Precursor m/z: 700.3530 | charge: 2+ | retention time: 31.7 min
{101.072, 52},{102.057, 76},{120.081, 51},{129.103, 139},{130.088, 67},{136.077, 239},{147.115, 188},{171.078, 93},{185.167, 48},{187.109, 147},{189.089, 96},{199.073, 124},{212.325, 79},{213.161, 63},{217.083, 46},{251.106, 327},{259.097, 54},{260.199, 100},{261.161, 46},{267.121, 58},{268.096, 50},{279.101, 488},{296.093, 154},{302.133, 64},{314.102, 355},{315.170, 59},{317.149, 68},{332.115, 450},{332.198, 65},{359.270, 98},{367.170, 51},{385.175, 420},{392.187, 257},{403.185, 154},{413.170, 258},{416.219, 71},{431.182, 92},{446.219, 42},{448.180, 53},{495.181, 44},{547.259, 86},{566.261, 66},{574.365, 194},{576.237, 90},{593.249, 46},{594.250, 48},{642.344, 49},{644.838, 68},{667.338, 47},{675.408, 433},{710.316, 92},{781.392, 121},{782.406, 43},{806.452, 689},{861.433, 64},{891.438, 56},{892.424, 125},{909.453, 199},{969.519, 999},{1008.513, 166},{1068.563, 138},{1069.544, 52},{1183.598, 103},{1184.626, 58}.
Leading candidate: DYLVQNTSFANK
How sure: secure
Elemental formula: C62H94N16O21
Precursor error: +9.6 ppm
Bonds covered: 7 of 11
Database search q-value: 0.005
Source protein: Tripeptidyl-peptidase 2 (TPP2, P29144)
Species: Homo sapiens
Observed mass: 1398.691 Da
Termini: one end was not made by the enzyme
Fragment matches: Imm-Q (101.072); Imm-F (120.081); y1-H2O+ (129.103); y1-NH3+ (130.088); Imm-Y (136.077); y1+ (147.115); a2+ (251.106); y2+ (261.161); b2+ (279.101); y3-NH3+ (315.170); y3+ (332.198); b3+ (392.187); y7+ (781.392); y8-H2O+ (891.438); y8-NH3+ (892.424); y8+ (909.453); y9+ (1008.513)

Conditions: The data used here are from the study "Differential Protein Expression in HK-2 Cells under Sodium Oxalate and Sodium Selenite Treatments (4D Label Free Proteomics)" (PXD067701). The sample analysed here came from Homo sapiens. Experimental condition: strain: HK-2; material: cells. The protease used was trypsin. Acquisition: HCD on Q Exactive.